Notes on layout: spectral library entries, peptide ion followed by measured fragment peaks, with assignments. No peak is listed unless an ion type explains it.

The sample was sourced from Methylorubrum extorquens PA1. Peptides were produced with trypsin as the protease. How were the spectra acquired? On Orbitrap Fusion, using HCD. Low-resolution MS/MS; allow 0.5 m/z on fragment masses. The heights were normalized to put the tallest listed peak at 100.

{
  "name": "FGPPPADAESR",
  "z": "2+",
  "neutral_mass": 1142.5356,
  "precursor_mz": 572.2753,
  "moz": [302.28, 371.37, 373.27, 399.36, 400.31, 421.76, 445.34, 462.32, 470.36, 498.82, 577.39, 648.51, 745.51, 746.48, 842.56, 843.55, 939.56],
  "abundance": [4, 3, 12, 5, 2, 43, 3, 3, 100, 5, 3, 3, 21, 3, 30, 5, 2],
  "ann": ["b3", "a4", "y7^2+ or y3-H2O", "b4", "b4 iso1", "y8^2+", "y4-NH3", "y4", "y9^2+", "y10^2+", "y5", "y6", "y7", "y7 iso1", "y8", "y8 iso1", "y9"]
}
Confidence: 99%

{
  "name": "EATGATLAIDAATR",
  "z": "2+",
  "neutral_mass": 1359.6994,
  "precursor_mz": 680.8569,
  "moz": [175.14, 201.08, 513.34, 533.19, 626.35, 644.42, 697.53, 717.66, 718.61, 830.45, 931.62, 1059.73],
  "abundance": [28, 19, 12, 15, 15, 19, 11, 100, 28, 51, 28, 22],
  "ann": ["y1", "b2", "b6-H2O", "y5", "b7-H2O", "b7", "b8-H2O", "y7", "y7 iso1", "y8", "y9", "y11"]
}
Confidence: 99%